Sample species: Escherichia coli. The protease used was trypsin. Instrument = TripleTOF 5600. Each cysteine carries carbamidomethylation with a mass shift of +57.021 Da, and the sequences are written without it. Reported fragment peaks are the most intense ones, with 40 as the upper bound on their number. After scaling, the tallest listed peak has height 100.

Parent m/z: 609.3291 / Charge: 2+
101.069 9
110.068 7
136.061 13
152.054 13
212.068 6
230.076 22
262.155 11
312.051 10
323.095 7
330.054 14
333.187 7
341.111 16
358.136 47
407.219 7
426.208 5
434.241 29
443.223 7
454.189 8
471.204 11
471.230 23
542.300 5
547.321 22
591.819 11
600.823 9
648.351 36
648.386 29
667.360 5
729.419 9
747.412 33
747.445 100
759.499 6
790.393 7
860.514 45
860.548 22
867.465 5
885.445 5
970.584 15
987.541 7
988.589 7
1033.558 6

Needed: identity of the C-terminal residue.
Arginine (R)

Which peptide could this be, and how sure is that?
DNQIVTLTASR
Est. probability: 99%

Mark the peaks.
747.45 is y7+, 358.14 is b3+, 860.51 is y8+, 434.24 is y4+, 230.08 is b2+, 547.32 is y5+, 341.11 is b3-NH3+, 970.58 is y9-H2O+, 262.16 is y2+, 600.82 is precursor-NH3++, 729.42 is y7-H2O+, 454.19 is b4-NH3+, 333.19 is y3+, 988.59 is y9+, 212.07 is b2-H2O+, 867.47 is b8-H2O+

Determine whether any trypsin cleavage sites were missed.
There are none.

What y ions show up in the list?
y2, y3, y4, y5, y7, y8 and y9.

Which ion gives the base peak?
The ion at m/z 747.445 is y7+, corresponding to the last 7 residues (VTLTASR), charge 1+.

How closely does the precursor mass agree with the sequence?
Calculation gives m/z 609.3279, hence an error of +2.0 ppm.